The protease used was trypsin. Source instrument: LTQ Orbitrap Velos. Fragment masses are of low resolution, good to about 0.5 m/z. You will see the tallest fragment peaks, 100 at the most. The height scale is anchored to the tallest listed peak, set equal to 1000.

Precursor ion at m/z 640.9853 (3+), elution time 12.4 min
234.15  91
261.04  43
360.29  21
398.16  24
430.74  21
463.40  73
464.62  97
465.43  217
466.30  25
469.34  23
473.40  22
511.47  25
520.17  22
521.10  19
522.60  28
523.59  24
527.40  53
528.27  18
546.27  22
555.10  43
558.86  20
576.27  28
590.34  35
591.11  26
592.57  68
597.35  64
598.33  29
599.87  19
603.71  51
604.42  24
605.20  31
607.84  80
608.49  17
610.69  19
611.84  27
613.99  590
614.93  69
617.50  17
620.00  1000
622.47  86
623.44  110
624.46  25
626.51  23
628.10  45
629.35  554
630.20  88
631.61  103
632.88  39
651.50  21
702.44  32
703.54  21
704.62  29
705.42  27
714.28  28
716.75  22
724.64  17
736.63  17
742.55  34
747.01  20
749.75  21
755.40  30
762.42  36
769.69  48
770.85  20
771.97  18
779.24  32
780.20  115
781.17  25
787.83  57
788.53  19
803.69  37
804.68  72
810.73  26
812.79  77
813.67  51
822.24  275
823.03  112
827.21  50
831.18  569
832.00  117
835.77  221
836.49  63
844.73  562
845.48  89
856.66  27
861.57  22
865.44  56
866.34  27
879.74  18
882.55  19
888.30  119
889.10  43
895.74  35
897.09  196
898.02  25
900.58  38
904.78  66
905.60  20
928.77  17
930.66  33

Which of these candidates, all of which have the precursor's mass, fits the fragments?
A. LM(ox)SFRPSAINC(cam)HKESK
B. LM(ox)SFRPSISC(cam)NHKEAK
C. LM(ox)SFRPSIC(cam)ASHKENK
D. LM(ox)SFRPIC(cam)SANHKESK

The answer is D.

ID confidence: 0.99
Labelled peaks: y2 at 234.15, b2 at 261.04, b13++ at 780.20, y14++ at 831.18, b14-H2O++ or b14-NH3++ at 835.77, b14++ at 844.73, b7 at 861.57, b15++ at 888.30, y8 at 900.58